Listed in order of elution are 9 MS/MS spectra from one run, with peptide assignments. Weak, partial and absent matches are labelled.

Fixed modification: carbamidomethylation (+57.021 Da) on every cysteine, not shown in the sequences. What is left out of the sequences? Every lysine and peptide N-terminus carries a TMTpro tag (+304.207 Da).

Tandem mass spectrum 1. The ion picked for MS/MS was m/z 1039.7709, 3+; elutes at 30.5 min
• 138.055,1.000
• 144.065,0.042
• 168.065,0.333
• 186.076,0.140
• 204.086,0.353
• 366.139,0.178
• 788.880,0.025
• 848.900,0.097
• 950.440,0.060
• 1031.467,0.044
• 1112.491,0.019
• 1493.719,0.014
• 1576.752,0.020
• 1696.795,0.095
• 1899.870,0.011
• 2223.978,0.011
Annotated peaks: no assignments
Peptide matches: unassigned

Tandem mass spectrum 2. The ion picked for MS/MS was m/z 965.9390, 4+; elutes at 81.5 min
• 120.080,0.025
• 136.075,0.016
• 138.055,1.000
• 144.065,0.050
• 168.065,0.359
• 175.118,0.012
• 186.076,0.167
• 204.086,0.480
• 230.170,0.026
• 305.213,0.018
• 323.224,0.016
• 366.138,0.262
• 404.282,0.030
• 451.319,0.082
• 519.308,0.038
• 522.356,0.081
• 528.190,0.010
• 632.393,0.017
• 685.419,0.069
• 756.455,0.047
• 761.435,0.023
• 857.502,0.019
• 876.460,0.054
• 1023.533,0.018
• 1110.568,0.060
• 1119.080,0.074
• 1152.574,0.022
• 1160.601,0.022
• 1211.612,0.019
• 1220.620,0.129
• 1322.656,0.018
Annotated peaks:
* 120.080 = F immonium
* 136.075 = Y immonium
* 138.055 = HexNAc fragment oxonium
* 144.065 = HexNAc fragment oxonium
* 168.065 = HexNAc-2H2O oxonium
* 186.076 = HexNAc-H2O oxonium
* 204.086 = HexNAc oxonium
* 305.213 = tag ion
* 366.138 = HexHexNAc oxonium
* 404.282 = b1
* 451.319 = y1
* 519.308 = b2
* 522.356 = y2
* 528.190 = Hex2HexNAc oxonium
* 632.393 = b3
* 685.419 = y3
* 756.455 = y4
* 761.435 = b4
* 857.502 = y5
* 876.460 = b5
* 1023.533 = b6
* 1119.080 = Y0^2
* 1152.574 = b7
* 1220.620 = Y1^2
Peptide matches:
- VDLEDFEN[Glycan:HexNAc4Hex5]NTAYAK as its M+1 isotope	0.90
Calculated mass: 3858.7325 Da
Backbone bonds with an ion: 12 of 13

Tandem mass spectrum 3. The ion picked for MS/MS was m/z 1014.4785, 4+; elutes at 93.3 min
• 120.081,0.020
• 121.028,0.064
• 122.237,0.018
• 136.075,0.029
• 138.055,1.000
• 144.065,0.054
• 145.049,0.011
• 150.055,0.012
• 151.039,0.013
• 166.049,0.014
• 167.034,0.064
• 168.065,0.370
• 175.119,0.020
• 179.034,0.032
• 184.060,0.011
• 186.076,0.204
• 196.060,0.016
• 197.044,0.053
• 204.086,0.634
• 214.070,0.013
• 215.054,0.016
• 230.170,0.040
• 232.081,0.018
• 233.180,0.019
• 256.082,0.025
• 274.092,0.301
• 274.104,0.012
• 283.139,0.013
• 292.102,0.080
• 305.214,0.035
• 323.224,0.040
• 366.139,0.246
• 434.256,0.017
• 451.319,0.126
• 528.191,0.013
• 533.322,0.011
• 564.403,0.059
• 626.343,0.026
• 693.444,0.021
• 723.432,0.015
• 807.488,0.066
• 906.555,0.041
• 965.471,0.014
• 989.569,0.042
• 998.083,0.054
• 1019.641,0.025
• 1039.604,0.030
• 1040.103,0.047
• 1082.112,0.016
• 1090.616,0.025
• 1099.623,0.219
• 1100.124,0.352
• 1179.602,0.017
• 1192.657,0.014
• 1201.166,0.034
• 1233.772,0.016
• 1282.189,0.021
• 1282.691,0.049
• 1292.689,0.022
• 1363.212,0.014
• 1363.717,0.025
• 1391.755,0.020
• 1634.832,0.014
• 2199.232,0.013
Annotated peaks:
* 138.055 = HexNAc fragment oxonium
* 144.065 = HexNAc fragment oxonium
* 168.065 = HexNAc-2H2O oxonium
* 186.076 = HexNAc-H2O oxonium
* 204.086 = HexNAc oxonium
* 274.092 = NeuAc-H2O oxonium
* 292.102 = NeuAc oxonium
* 305.214 = tag ion
* 366.139 = HexHexNAc oxonium
* 434.256 = b1
* 451.319 = y1
* 528.191 = Hex2HexNAc oxonium
* 533.322 = b2
* 564.403 = y2
* 693.444 = y3
* 807.488 = y4
* 906.555 = y5
* 998.083 = Y0^2
* 1019.641 = y6
* 1099.623 = Y1^2
* 1100.124 = Y1^2 isotope
* 1201.166 = Y2^2
* 1233.772 = y8
* 1282.189 = Y3^2
* 1282.691 = Y3^2 isotope
* 1363.212 = Y4^2
* 1363.717 = Y4^2 isotope
Peptide matches:
- EVNDTLLVNELK with an N-glycan of about 2060 Da, composition not settled	0.90

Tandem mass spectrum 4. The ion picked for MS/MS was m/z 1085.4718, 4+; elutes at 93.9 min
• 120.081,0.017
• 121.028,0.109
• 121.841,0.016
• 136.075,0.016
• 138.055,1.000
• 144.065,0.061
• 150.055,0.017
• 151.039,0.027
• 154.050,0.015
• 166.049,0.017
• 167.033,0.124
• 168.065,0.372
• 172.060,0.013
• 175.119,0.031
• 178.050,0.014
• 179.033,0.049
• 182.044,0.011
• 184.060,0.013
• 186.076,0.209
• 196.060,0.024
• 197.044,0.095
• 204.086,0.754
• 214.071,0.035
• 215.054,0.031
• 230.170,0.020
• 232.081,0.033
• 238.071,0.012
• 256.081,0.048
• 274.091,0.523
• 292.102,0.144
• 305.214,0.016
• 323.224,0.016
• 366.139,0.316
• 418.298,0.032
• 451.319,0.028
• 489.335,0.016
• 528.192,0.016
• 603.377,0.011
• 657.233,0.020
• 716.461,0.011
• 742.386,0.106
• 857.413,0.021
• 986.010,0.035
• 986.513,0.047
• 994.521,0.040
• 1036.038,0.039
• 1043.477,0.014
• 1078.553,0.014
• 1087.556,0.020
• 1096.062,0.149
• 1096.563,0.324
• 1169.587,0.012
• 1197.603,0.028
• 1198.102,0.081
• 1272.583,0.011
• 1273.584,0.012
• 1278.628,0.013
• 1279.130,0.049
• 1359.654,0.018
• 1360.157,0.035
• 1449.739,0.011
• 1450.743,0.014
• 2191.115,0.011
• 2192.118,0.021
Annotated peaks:
* 136.075 = Y immonium
* 138.055 = HexNAc fragment oxonium
* 144.065 = HexNAc fragment oxonium
* 168.065 = HexNAc-2H2O oxonium
* 175.119 = y1
* 186.076 = HexNAc-H2O oxonium
* 204.086 = HexNAc oxonium
* 305.214 = tag ion
* 366.139 = HexHexNAc oxonium
* 418.298 = b1
* 489.335 = b2
* 528.192 = Hex2HexNAc oxonium
* 603.377 = b3
* 716.461 = b4
* 742.386 = y5
* 857.413 = y6
* 994.521 = Y0^2
* 1043.477 = y8
* 1096.062 = Y1^2
* 1096.563 = Y1^2 isotope
* 1197.603 = Y2^2
* 1272.583 = y10
* 1273.584 = y10 isotope
* 1278.628 = Y3^2
* 1359.654 = Y4^2
* 1360.157 = Y4^2 isotope
* 2191.115 = Y1
* 2192.118 = Y1 isotope
Peptide matches:
- LANLTQGEDQYYLR, glycosylated (about 2351 Da of glycan, composition uncertain)	0.90

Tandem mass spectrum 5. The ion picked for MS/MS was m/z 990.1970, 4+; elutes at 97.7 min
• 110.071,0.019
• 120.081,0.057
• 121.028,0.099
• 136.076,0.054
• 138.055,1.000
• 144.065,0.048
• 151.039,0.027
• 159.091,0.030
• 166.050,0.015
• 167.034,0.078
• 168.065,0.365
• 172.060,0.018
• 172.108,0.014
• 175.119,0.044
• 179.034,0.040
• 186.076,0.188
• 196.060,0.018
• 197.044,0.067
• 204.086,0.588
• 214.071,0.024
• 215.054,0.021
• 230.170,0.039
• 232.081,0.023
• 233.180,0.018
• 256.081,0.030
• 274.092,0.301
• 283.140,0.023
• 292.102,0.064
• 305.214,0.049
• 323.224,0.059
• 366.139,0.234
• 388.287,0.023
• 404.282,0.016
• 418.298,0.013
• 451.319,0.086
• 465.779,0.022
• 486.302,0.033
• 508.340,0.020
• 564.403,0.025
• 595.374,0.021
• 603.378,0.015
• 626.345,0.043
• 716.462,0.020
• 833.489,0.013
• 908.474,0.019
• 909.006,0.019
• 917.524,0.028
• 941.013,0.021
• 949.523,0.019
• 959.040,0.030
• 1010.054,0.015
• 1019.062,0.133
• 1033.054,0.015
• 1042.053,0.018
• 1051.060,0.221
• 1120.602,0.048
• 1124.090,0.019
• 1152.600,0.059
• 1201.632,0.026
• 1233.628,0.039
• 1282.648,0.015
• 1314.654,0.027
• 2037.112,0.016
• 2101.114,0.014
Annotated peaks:
* 120.081 = F immonium
* 138.055 = HexNAc fragment oxonium
* 144.065 = HexNAc fragment oxonium
* 168.065 = HexNAc-2H2O oxonium
* 175.119 = y1
* 186.076 = HexNAc-H2O oxonium
* 204.086 = HexNAc oxonium
* 274.092 = NeuAc-H2O oxonium
* 292.102 = NeuAc oxonium
* 305.214 = tag ion
* 366.139 = HexHexNAc oxonium
* 486.302 = y4
* 833.489 = y7
* 949.523 = Y0^2
* 1051.060 = Y1^2
* 1124.090 = Y1+Fuc^2
* 1152.600 = b8
* 1233.628 = Y3^2
* 1282.648 = b9-NH3
* 1314.654 = Y4^2
* 2101.114 = Y1
Peptide matches:
- M[Oxidation]IEN[Glycan:HexNAc4Hex5Fuc1NeuAc1]GSLSFLPTLR	0.90
Calculated mass: 3956.7653 Da
Mass error: -1.6 ppm
Backbone bonds with an ion: 4 of 13

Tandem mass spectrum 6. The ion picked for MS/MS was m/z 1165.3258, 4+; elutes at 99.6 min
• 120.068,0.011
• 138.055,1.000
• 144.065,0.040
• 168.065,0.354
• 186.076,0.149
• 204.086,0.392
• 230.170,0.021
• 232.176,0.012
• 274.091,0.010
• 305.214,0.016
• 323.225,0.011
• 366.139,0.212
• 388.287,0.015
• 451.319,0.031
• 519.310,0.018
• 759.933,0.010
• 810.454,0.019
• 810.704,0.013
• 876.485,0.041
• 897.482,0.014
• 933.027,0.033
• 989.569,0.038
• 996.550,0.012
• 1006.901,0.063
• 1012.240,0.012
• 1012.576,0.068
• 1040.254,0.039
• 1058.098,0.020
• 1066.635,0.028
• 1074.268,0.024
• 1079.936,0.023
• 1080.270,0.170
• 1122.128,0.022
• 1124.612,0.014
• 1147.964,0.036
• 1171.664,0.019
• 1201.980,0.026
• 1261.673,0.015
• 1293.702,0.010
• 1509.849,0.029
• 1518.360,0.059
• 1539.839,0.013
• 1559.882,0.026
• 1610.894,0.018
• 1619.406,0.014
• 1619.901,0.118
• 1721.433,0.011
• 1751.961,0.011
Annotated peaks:
* 138.055 = HexNAc fragment oxonium
* 144.065 = HexNAc fragment oxonium
* 168.065 = HexNAc-2H2O oxonium
* 186.076 = HexNAc-H2O oxonium
* 204.086 = HexNAc oxonium
* 305.214 = tag ion
* 366.139 = HexHexNAc oxonium
* 451.319 = y1
* 519.310 = b2
* 810.454 = b9-NH3^2
* 876.485 = b10^2
* 933.027 = b11^2
* 989.569 = b12^2
* 1012.576 = Y0^3
* 1058.098 = b13^2
* 1066.635 = b4
* 1080.270 = Y1^3
* 1122.128 = b14^2
* 1147.964 = Y2^3
* 1171.664 = y7
* 1201.980 = Y3^3
* 1518.360 = Y0^2
* 1619.901 = b9-NH3
* 1721.433 = Y2^2
* 1751.961 = b10
Peptide matches:
- VDKDLQSLEDILHQVEN[Glycan:HexNAc4Hex5]K	0.90
Calculated mass: 4657.2937 Da
Mass error: -4.2 ppm
Backbone bonds with an ion: 8 of 17

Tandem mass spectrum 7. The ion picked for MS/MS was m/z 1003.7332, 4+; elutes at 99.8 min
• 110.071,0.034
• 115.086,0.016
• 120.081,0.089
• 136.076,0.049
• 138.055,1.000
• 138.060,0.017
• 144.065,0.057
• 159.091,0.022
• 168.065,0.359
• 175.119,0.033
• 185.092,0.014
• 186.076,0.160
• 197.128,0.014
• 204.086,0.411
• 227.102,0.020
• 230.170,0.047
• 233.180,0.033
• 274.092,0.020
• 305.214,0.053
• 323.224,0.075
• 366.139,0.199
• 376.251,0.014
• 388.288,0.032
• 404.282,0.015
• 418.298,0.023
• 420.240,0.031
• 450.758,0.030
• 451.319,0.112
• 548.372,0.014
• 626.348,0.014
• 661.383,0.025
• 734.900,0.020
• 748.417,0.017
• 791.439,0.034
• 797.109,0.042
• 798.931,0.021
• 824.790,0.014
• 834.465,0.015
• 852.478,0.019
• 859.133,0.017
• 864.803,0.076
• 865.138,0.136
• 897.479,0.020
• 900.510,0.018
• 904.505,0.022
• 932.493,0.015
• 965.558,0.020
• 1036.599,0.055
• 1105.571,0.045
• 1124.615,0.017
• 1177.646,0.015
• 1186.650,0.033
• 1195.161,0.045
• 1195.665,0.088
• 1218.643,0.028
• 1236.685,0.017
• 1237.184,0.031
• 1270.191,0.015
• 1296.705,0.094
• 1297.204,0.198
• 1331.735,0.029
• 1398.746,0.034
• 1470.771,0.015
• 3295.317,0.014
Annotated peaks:
* 110.071 = H immonium
* 138.055 = HexNAc fragment oxonium
* 144.065 = HexNAc fragment oxonium
* 168.065 = HexNAc-2H2O oxonium
* 186.076 = HexNAc-H2O oxonium
* 204.086 = HexNAc oxonium
* 305.214 = tag ion
* 366.139 = HexHexNAc oxonium
* 420.240 = b1
* 451.319 = y1
* 661.383 = b3
* 734.900 = b10^2
* 748.417 = b4
* 797.109 = Y0^3
* 798.931 = b11^2
* 864.803 = Y1^3
* 865.138 = Y1^3 isotope
* 904.505 = y5-NH3
* 932.493 = Y2^3
* 1105.571 = b7
* 1195.161 = Y0^2
* 1195.665 = Y0^2 isotope
* 1218.643 = b8
* 1296.705 = Y1^2
* 1297.204 = Y1^2 isotope
* 1331.735 = b9
Peptide matches:
- DLQSLEDILHQVEN[Glycan:HexNAc4Hex5]K	0.90
Calculated mass: 4010.8962 Da
Mass error: +1.9 ppm
Backbone bonds with an ion: 9 of 14

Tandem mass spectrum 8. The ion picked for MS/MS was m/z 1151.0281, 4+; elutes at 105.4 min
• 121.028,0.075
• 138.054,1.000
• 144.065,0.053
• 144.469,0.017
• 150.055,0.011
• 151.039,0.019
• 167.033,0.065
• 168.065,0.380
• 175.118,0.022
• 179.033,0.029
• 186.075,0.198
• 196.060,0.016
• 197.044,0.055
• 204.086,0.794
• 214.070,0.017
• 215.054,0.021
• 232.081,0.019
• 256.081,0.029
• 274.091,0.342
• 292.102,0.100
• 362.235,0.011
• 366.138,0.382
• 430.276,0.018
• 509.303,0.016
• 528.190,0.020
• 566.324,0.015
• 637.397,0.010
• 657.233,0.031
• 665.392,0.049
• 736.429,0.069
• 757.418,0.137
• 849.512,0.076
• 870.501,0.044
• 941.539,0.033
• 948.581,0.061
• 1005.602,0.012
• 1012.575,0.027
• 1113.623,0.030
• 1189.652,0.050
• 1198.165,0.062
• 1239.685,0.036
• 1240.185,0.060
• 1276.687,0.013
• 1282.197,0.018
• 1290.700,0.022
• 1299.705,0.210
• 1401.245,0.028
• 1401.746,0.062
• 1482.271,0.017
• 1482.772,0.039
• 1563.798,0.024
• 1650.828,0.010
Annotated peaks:
* 138.054 = HexNAc fragment oxonium
* 144.065 = HexNAc fragment oxonium
* 168.065 = HexNAc-2H2O oxonium
* 175.118 = y1
* 186.075 = HexNAc-H2O oxonium
* 204.086 = HexNAc oxonium
* 274.091 = NeuAc-H2O oxonium
* 292.102 = NeuAc oxonium
* 362.235 = b1
* 366.138 = HexHexNAc oxonium
* 430.276 = y4
* 509.303 = b2
* 528.190 = Hex2HexNAc oxonium
* 566.324 = b3
* 637.397 = a4
* 657.233 = HexHexNAcNeuAc oxonium
* 665.392 = b4
* 736.429 = b5
* 757.418 = y7
* 849.512 = b6
* 870.501 = y8
* 941.539 = y9
* 948.581 = b7
* 1005.602 = b8
* 1012.575 = y10
* 1113.623 = y11
* 1198.165 = Y0^2
* 1276.687 = y12
* 1299.705 = Y1^2
* 1401.245 = Y2^2
* 1401.746 = Y2^2 isotope
* 1482.271 = Y3^2
* 1482.772 = Y3^2 isotope
Peptide matches:
- GFGVAIVGN[Glycan:HexNAc4Hex5NeuAc2]YTAALPTEAALR as its M+1 isotope	0.90
Calculated mass: 4599.0956 Da
Backbone bonds with an ion: 16 of 20

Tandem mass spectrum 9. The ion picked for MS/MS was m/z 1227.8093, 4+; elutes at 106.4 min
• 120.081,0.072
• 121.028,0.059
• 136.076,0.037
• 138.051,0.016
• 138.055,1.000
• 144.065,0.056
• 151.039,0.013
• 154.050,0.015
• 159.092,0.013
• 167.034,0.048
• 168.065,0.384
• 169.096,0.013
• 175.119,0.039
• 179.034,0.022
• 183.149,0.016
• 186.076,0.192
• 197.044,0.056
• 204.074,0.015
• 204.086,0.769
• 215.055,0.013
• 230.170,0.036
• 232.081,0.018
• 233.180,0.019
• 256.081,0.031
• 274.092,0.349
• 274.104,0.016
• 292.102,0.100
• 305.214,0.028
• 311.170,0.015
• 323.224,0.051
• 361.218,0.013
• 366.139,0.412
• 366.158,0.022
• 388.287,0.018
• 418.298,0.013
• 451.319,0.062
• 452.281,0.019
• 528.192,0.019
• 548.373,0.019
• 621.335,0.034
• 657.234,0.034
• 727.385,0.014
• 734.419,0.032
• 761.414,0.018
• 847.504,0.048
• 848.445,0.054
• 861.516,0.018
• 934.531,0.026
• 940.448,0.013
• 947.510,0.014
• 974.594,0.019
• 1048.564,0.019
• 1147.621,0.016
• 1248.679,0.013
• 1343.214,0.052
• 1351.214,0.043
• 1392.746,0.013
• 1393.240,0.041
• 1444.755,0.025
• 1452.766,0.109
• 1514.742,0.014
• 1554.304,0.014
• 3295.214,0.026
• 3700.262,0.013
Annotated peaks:
* 136.076 = Y immonium
* 138.055 = HexNAc fragment oxonium
* 144.065 = HexNAc fragment oxonium
* 168.065 = HexNAc-2H2O oxonium
* 175.119 = y1
* 186.076 = HexNAc-H2O oxonium
* 204.086 = HexNAc oxonium
* 274.092 = NeuAc-H2O oxonium
* 292.102 = NeuAc oxonium
* 305.214 = tag ion
* 361.218 = y3
* 366.139 = HexHexNAc oxonium
* 528.192 = Hex2HexNAc oxonium
* 621.335 = b3
* 657.234 = HexHexNAcNeuAc oxonium
* 734.419 = b4
* 761.414 = y7
* 847.504 = b5
* 848.445 = y8
* 934.531 = b6
* 947.510 = y9
* 1048.564 = y10
* 1147.621 = y11
* 1248.679 = y12
* 1351.214 = Y0^2
* 1452.766 = Y1^2
* 1554.304 = Y2^2
Peptide matches:
- GCVLLSYLN[Glycan:HexNAc4Hex5NeuAc2]ETVTVSASLESVR as its M+2 isotope	0.90
Calculated mass: 4905.2053 Da
Backbone bonds with an ion: 12 of 21

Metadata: Taxon: Homo sapiens. Protein cleavage by trypsin. Peptides were fragmented with HCD and the spectra were recorded on Orbitrap Exploris 480.